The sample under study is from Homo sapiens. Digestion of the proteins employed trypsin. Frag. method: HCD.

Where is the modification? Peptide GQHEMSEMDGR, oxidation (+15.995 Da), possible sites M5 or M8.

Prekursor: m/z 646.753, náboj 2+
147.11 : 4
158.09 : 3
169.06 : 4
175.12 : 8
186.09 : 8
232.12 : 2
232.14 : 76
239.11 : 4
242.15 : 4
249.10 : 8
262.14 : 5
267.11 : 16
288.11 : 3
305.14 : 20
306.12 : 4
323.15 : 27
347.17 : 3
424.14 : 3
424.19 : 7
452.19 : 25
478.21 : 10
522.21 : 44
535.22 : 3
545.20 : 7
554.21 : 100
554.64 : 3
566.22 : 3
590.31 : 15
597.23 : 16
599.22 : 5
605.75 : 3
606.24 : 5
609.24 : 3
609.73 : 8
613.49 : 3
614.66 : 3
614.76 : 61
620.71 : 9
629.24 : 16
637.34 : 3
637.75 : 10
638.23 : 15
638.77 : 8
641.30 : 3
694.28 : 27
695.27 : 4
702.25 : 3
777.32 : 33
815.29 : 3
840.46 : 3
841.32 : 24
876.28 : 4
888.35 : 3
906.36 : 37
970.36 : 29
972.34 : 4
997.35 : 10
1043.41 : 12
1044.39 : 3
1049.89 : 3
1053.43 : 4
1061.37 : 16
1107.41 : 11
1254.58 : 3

y(4) at 478.21, b(5) at 599.22 and y(6) at 694.28 can be explained by M5 but not by M8. Modified at M5: GQHEM[Oxidation]SEMDGR.

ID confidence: 0.99
Identified fragments: 175.12 -> y(1), 232.14 -> y(2), 347.17 -> y(3), 478.21 -> y(4), 694.28 -> y(6), 841.32 -> y(7), 970.36 -> y(8), 1107.41 -> y(9), 554.21 -> y(9)^2, 186.09 -> b(2), 323.15 -> b(3), 452.19 -> b(4), 599.22 -> b(5), 815.29 -> b(7), 1061.37 -> b(9), 777.32 -> y(7)-CH4SO, 906.36 -> y(8)-CH4SO, 522.21 -> y(9)-CH4SO^2, 545.20 -> y(9)-H2O^2, 609.24 -> y(10)-H2O^2, 609.73 -> y(10)-NH3^2, 169.06 -> b(2)-NH3, 305.14 -> b(3)-H2O, 306.12 -> b(3)-NH3, 535.22 -> b(5)-CH4SO, 158.09 -> a(2), 424.19 -> a(4), 614.76 -> parent-CH4SO^2, 637.75 -> parent-H2O^2, 638.23 -> parent-NH3^2, 239.11 -> internal-HE-CO, 249.10 -> internal-HE-H2O, 267.11 -> internal-HE